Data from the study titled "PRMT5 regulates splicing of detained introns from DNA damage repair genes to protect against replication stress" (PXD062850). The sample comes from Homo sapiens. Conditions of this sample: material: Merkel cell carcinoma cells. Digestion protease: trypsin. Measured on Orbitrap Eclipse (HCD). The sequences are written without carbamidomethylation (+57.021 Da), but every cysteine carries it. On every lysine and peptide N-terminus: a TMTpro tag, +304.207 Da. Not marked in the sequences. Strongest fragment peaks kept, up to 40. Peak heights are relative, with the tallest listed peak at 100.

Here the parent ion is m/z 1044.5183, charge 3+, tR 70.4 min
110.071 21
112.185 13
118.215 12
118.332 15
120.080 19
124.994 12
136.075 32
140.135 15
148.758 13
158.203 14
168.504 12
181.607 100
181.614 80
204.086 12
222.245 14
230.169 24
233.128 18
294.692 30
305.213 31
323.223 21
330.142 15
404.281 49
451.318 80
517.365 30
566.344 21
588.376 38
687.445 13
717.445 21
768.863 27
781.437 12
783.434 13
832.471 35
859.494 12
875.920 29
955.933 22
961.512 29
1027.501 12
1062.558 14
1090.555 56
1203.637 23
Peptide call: VLAEDEELYGDFEDLETGDVHK 99%
Modified residues: only the fixed ones
Theoretical neutral mass: 3130.5480 Da
Precursor mass error: -4.7 ppm
Matched intensity: 50%
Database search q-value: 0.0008
Organism: Homo sapiens
Neutral mass: 3130.533 Da
Order taken from the database: A3-E4, Y9-T17, G18-D19
Ion assignments:
110.071 21 immonium H
112.185 13 ?
118.215 12 ?
118.332 15 ?
120.080 19 immonium F
124.994 12 ?
136.075 32 immonium Y
140.135 15 ?
148.758 13 ?
158.203 14 ?
168.504 12 ?
181.607 100 ?
181.614 80 ?
204.086 12 ?
222.245 14 ?
230.169 24 ?
233.128 18 ?
294.692 30 y2++
305.213 31 intact tag
323.223 21 ?
330.142 15 ?
404.281 49 b1
451.318 80 y1
517.365 30 b2
566.344 21 ?
588.376 38 y2
687.445 13 y3
717.445 21 b4
768.863 27 ?
781.437 12 ?
783.434 13 ?
832.471 35 b5
859.494 12 y5
875.920 29 ?
955.933 22 ?
961.512 29 b6
1027.501 12 ?
1062.558 14 a7
1090.555 56 b7
1203.637 23 b8